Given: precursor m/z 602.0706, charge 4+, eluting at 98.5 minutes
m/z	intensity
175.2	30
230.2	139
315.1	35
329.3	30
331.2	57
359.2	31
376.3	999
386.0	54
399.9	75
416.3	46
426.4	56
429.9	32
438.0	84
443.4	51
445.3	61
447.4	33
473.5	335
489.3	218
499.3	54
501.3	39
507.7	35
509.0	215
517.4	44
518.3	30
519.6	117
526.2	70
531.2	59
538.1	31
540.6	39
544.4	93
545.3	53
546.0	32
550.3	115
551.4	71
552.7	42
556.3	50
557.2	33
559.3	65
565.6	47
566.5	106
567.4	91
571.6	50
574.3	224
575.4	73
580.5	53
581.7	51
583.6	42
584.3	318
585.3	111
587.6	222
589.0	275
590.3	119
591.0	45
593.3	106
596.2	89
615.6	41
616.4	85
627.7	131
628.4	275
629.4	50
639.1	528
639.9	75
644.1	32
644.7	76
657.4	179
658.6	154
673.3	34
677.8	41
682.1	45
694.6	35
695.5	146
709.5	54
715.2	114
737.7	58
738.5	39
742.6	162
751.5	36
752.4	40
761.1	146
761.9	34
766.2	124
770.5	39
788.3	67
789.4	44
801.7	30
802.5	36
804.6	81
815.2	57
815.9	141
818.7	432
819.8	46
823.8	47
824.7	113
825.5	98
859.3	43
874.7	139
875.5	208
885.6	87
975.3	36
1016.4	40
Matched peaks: y(1) +R at 175.2, y(10)^2 at 639.1, y(11)^2 +L at 695.5, y(12)^2 +M at 761.1, y(13)^2 +D at 818.7, b(1) +(tmt)-V at 329.3, b(3) +QS at 544.4, b(4) +L at 657.4, b(5) +L at 770.5, b(6) +D at 885.6, b(7) +M at 1016.4, b(12)^2 at 804.6
Call: (tmt)-VQSLLDMLPEHDFPEHLR
How sure: 99%
Mods: a TMT 6/10/11-plex tag on the N-terminus
Calculated mass: 2404.2412 Da
Error: +5.0 ppm
Cleavages seen: 9 of 17
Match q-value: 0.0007
Protein match: Lactosylceramide alpha-2,3-sialyltransferase (St3gal5, O88829)
Protein positions: 170-187
Observed mass: 2404.253 Da
Order not shown by the fragments: Q2-S3, P9-D12, F13-L17

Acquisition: Biological source: Mus musculus. The digest was prepared with trypsin. Fragmentation by CID; spectra measured on LTQ Orbitrap Velos. Fragment masses are of low resolution, good to about 0.5 m/z.